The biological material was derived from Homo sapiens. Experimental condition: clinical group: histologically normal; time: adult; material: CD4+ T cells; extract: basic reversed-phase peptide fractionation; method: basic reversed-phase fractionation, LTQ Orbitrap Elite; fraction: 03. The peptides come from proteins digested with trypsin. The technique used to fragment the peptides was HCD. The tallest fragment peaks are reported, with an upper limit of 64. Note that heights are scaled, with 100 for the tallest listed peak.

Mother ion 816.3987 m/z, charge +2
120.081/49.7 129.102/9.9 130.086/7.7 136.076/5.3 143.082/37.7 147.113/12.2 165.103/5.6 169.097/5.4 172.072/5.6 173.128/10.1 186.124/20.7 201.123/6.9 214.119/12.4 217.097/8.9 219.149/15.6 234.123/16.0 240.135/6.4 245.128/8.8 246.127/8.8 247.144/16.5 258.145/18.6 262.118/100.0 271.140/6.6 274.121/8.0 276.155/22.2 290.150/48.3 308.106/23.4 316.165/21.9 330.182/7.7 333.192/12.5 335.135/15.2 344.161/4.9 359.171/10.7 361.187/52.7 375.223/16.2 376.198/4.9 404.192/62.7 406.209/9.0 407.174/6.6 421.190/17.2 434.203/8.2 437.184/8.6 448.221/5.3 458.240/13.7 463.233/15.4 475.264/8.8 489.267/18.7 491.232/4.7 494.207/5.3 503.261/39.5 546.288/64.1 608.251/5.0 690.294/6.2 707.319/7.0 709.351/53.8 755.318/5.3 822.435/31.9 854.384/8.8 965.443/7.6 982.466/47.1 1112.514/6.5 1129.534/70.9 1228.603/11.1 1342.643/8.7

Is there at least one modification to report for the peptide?
Yes, it has carbamylation on the N-terminus and carbamidomethylation on C6.

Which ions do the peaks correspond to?
* 147.113 = y1
* 276.155 = y2
* 375.223 = y3
* 489.267 = y4
* 546.288 = y5
* 709.351 = y6
* 822.435 = y7
* 982.466 = y8
* 1129.534 = y9
* 1228.603 = y10
* 1342.643 = y11
* 143.082 = b1
* 290.150 = b2
* 404.192 = b3
* 503.261 = b4
* 129.102 = y1-H2O
* 130.086 = y1-NH3
* 258.145 = y2-H2O
* 965.443 = y8-NH3
* 1112.514 = y9-NH3
* 376.198 = a3
* 475.264 = a4
* 172.072 = int GN
* 186.124 = int NV-CO
* 214.119 = int NV
* 219.149 = int VF-CO
* 234.123 = int FN-CO
* 246.127 = int C(+57.02)L-CO
* 247.144 = int VF
* 262.118 = int FN
* 271.140 = int GNV
* 274.121 = int C(+57.02)L
* 308.106 = int FC(+57.02)
* 335.135 = int YGN
* 361.187 = int FNV
* 407.174 = int VFC(+57.02)
* 421.190 = int FC(+57.02)L
* 434.203 = int YGNV
* 437.184 = int C(+57.02)LY
* 448.221 = int LYGN
* 494.207 = int C(+57.02)LYG
* 120.081 = Imm-F
* 136.076 = Imm-Y

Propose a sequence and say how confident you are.
(+43.01)-VFNVFC(+57.02)LYGNVEK
Match confidence: 99%